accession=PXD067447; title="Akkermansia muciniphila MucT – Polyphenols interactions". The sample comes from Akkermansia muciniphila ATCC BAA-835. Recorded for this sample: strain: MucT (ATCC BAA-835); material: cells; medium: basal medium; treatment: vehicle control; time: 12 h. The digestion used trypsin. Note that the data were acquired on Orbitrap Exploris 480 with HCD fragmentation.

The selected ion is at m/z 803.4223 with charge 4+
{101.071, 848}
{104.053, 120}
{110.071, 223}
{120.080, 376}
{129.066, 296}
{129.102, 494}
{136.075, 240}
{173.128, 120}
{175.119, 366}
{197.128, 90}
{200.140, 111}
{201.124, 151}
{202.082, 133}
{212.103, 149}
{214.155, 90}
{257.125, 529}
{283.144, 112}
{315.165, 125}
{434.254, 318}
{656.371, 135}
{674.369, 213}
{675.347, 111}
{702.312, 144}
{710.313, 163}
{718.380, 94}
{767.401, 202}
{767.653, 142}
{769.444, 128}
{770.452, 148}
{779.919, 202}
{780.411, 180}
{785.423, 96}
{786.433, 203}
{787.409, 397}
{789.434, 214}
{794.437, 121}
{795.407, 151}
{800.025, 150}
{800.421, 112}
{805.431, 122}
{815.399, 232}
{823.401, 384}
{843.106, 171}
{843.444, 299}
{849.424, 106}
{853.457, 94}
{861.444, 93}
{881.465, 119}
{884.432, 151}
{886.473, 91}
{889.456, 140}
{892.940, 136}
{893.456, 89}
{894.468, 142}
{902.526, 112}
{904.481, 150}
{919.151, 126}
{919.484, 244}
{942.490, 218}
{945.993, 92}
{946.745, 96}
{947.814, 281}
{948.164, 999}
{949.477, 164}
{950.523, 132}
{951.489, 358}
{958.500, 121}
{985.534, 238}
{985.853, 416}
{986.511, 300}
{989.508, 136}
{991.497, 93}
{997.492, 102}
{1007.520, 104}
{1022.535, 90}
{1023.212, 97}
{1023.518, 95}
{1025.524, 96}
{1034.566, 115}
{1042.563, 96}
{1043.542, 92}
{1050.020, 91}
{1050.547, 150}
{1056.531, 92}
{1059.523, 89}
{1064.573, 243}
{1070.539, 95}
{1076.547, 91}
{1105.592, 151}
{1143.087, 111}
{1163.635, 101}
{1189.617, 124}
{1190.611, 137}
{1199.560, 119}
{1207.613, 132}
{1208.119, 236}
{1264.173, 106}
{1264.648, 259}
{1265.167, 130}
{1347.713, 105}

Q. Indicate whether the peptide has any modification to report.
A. No, none.

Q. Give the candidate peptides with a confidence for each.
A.
* GAQISNILEFERFFPNPSVIKLEENYR	very high

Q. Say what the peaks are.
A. 101.071 a2+ | 257.125 b3+ | 823.401 y6+ | 120.080 immonium F | 175.119 y1+ | 951.489 y7+ | 843.444 y20+++ iso1 | 129.066 b2+ | 947.814 y23+++ | 1064.573 y8+ | 136.075 immonium Y | 985.534 y24+++ | 1208.119 y19++ iso1 | 674.369 y11++ | 779.919 y13++ | 843.106 y20+++ | 710.313 y5+ | 1207.613 y19++ | 315.165 internal-ISN | 958.500 b25+++ | 1143.087 y18++ | 1264.173 y20++ | 1347.713 y11+ | 1163.635 y9+ | 853.457 y14++ | 1056.531 b10-NH3+

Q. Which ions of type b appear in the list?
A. b2, b3 and b25.

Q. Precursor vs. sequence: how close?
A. The calculated m/z comes out at 803.4200, for an error of +2.8 ppm.

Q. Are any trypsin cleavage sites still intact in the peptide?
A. The number of missed sites is 2: after R12 and K21.

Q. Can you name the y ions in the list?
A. y1, y5, y6, y7, y8, y9, y11, y13, y14, y18, y19, y20, y23 and y24.